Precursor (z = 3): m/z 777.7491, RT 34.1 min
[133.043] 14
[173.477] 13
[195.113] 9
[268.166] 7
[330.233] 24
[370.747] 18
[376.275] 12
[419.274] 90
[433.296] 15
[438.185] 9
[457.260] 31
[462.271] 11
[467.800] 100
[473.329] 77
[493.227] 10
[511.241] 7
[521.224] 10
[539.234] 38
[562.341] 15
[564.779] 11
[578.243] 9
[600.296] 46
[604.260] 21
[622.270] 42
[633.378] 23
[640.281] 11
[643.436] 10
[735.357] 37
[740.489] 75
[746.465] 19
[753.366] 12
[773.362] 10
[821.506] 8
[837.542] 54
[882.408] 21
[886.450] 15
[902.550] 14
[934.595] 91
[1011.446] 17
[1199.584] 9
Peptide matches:
1) [+229.1629]-GC[+47.9847]TTLEELC[+57.0215]IPPPGLPK[+229.1629] | 90%
Chemical formula: C96[13C]8H173N21[15N]2O32S2; Monoisotopic mass: 2330.2268 Da; Backbone bonds with an ion: 12 of 16; Measured neutral mass: 2330.225 Da
Peak assignments: 133.043 -> Imm-C(cam), 195.113 -> int. PP, 268.166 -> int. PGL, 370.747 -> y5++, 376.275 -> y1+, 419.274 -> y6++, 438.185 -> b2+, 462.271 -> int. PPPGL, 467.800 -> y7++, 473.329 -> y2+, 511.241 -> a3+, 521.224 -> b3-H2O+, 539.234 -> b3+, 622.270 -> b4-H2O+, 640.281 -> b4+, 643.436 -> y4+, 735.357 -> b5-H2O+, 740.489 -> y5+, 753.366 -> b5+, 837.542 -> y6+, 882.408 -> b6+, 934.595 -> y7+, 1011.446 -> b7+

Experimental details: The biological material was derived from Chlamydomonas reinhardtii. Cells grown in TAP or nitrogen-free TAP under continuous light at 25 °C; extracellular vesicles isolated from culture medium and proteins analysed by LC-MS/MS on an Orbitrap Fusion. The sample: material: extracellular vesicles from culture medium. Protease for the digest: trypsin. MS/MS on Orbitrap Fusion, fragmentation by HCD.